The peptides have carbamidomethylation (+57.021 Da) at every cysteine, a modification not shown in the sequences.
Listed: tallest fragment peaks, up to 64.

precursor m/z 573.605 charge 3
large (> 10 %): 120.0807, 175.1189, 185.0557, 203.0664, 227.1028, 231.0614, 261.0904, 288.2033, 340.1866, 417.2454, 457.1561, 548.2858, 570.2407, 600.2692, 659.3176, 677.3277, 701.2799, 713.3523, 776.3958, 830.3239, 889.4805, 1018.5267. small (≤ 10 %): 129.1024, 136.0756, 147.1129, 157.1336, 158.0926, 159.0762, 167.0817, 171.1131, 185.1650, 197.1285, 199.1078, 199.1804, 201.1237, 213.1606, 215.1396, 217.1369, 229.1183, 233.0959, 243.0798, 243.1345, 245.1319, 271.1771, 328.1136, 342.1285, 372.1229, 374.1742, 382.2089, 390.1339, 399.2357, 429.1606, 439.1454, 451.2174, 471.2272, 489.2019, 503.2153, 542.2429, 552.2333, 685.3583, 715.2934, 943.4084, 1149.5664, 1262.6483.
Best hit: DDPELMELVEMEIR
ID confidence: almost certain, 99%
Modified residues: none
Theoretical neutral mass: 1717.7903 Da
Bonds covered: 12 of 13
Termini: one end was not made by the enzyme
Order not fixed by the main ion series: none
Fragment assignments: {"y1 +R": 175.1189, "y2 +I": 288.2033, "y3 +E": 417.2454, "y4 +M": 548.2858, "y5 +E": 677.3277, "y6 +V": 776.3958, "y7 +L": 889.4805, "y8 +E": 1018.5267, "y9 +M": 1149.5664, "y10 +L": 1262.6483, "b2 +DD": 231.0614, "b3 +P": 328.1136, "b4 +E": 457.1561, "b5 +L": 570.2407, "b6 +M": 701.2799, "b7 +E": 830.3239, "b8 +L": 943.4084, "y1-NH3": 158.0926, "y2-NH3": 271.1771, "y3-H2O": 399.2357, "y5-H2O": 659.3176, "b4-H2O": 439.1454, "b5-H2O": 552.2333, "a2": 203.0664, "a4": 429.1606, "a5": 542.2429, "int LV-CO": 185.1650, "int PE-CO": 199.1078, "int VE-CO": 201.1237, "int LV": 213.1606, "int EL-CO": 215.1396, "int LM-CO": 217.1369, "int PE": 227.1028, "int VE": 229.1183, "int ME-CO": 233.0959, "int ME-H2O": 243.0798, "int EL": 243.1345, "int LM": 245.1319, "int ME": 261.0904, "int PEL": 340.1866, "int DPE": 342.1285, "int EME-H2O": 372.1229, "int ELM": 374.1742, "int EME": 390.1339, "int PELM": 471.2272, "int VEME": 489.2019, "int ELME": 503.2153, "int PELME": 600.2692, "int PELMEL": 713.3523}

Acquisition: Protease: trypsin. Fragmentation by HCD; spectra measured on Orbitrap Exploris 480.